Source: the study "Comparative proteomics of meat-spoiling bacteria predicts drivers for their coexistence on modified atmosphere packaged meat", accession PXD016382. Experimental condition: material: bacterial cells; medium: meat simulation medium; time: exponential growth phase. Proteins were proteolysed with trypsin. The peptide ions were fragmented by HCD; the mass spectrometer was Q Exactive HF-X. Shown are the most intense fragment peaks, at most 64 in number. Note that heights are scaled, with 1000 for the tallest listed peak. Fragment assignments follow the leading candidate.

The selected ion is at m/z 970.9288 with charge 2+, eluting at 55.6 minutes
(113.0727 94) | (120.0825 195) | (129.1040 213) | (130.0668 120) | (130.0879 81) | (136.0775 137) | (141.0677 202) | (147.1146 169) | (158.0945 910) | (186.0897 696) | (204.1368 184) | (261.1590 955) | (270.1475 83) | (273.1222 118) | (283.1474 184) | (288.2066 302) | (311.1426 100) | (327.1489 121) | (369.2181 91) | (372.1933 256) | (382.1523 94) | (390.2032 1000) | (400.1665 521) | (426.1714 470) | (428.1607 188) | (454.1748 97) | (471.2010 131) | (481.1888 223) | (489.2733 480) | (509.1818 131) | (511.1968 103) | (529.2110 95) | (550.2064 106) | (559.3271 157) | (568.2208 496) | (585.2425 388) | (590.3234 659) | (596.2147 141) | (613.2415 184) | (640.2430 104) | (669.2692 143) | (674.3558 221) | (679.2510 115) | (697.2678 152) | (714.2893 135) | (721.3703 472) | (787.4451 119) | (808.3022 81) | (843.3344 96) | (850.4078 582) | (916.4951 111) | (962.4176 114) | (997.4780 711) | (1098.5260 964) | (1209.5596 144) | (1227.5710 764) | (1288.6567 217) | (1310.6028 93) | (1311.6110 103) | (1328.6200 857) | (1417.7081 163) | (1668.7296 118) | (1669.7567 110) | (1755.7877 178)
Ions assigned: 147.11 is y1+ | 204.14 is y2+ | 261.16 is y3+ | 390.20 is y4+ | 489.27 is y5+ | 590.32 is y6+ | 721.37 is y7+ | 850.41 is y8+ | 997.48 is y9+ | 1098.53 is y10+ | 1227.57 is y11+ | 1328.62 is y12+ | 1668.73 is y15+ | 1755.79 is y16+ | 186.09 is b2+ | 273.12 is b3+ | 613.24 is b6+ | 714.29 is b7+ | 843.33 is b8+ | 129.10 is y1-H2O+ | 130.09 is y1-NH3+ | 372.19 is y4-H2O+ | 1209.56 is y11-H2O+ | 1310.60 is y12-H2O+ | 596.21 is b6-NH3+ | 697.27 is b7-NH3+ | 158.09 is a2+ | 962.42 is parent-NH3++ | 428.16 is int SN[-17.0265]GW | 120.08 is immonium F | 1311.61 is y12-H2O+ 13C
Ranking:
1) NASN[-17.0265]GWTETFEMTVEGGK: 0.70
2) something unlisted: 0.30
Neutral mass: 1939.843 Da